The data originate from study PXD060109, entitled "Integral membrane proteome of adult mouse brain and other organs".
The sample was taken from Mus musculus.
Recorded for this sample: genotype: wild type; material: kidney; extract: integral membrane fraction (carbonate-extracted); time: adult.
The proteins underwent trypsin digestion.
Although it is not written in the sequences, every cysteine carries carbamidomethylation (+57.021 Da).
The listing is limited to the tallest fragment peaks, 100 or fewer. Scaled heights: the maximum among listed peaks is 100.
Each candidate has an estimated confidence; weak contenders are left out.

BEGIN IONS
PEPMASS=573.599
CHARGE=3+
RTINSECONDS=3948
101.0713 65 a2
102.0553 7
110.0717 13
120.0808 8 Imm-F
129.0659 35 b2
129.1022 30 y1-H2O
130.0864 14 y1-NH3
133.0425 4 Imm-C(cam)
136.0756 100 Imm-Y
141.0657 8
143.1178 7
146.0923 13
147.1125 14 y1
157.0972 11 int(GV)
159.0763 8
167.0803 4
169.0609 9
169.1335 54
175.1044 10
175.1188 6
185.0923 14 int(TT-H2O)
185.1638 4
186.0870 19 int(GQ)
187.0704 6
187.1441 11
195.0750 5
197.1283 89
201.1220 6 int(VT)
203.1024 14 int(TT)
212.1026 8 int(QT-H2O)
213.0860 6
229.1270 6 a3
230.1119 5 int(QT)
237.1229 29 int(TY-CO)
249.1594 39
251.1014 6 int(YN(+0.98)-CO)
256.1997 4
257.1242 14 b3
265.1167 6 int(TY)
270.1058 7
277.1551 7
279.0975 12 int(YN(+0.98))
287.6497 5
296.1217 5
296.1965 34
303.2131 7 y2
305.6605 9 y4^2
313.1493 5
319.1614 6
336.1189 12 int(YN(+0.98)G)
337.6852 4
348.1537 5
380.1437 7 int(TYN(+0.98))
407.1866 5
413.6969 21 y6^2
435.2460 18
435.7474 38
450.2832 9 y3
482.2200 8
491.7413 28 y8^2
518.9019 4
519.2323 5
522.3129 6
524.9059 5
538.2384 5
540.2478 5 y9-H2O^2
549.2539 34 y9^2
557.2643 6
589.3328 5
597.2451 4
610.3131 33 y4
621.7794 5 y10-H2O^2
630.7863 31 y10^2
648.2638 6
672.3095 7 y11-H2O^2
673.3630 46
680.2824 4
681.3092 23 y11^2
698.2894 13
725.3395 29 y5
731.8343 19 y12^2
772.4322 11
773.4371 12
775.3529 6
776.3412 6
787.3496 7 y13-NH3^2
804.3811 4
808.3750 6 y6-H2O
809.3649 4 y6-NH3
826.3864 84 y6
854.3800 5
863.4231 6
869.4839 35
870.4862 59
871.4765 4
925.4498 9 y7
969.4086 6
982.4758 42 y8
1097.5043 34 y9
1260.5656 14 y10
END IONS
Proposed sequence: AGQTTYN(+0.98)GVTDCFRK (confident)
PTMs: deamidation on N7 | Molecular formula: C72H111N21O26S | Monoisotopic mass: 1717.7730 Da | Bonds covered: 13 of 14 | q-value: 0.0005 | Source protein: Electrogenic aspartate/glutamate antiporter SLC25A13, mitochondrial (Slc25a13, Q9QXX4) | Residues: 555-569 | Species: Mus musculus | Neutral mass: 1717.775 Da